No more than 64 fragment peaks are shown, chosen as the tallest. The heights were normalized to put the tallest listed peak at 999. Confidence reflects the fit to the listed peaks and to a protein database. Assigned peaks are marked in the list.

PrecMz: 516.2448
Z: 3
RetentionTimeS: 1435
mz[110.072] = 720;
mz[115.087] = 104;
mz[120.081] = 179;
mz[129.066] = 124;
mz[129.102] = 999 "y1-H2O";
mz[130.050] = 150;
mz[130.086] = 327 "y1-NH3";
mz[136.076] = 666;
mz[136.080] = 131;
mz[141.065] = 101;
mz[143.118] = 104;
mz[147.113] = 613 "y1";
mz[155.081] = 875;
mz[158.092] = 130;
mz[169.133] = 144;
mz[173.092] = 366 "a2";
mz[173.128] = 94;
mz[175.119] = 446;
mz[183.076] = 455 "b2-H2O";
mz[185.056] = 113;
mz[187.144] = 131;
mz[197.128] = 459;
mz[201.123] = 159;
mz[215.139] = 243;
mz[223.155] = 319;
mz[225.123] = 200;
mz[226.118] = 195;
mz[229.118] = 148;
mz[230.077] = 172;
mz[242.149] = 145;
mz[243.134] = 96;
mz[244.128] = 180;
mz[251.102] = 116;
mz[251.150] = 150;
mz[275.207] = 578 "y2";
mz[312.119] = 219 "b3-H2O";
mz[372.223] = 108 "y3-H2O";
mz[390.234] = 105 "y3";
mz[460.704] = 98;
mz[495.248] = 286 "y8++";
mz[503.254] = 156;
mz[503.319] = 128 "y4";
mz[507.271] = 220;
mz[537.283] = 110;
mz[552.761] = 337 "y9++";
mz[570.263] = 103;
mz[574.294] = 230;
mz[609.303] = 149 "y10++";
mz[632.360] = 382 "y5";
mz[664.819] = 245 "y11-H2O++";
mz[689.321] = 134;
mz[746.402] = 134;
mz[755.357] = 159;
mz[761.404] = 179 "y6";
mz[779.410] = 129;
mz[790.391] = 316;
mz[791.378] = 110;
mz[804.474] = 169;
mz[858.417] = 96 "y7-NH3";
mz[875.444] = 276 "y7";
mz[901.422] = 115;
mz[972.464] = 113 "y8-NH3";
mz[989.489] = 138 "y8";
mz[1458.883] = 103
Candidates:
1. EAELDNNEELDKK | very strong, 99%
Molecular formula: C63H103N17O28 | Calculated monoisotopic mass: 1545.7158 Da | Precursor error: -2.1 ppm | Share of listed intensity explained: 40% | Bonds covered: 10 of 12 | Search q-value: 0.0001 | Protein: Lissencephaly-1 homolog (pafah1b1, A0A671X6F5) | Taxon: Sparus aurata

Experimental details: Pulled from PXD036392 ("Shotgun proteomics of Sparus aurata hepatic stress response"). Derived from Sparus aurata. Sample details: material: liver; trial: overcrowding; time: 54 days. Protein cleavage by trypsin. Run on Q Exactive.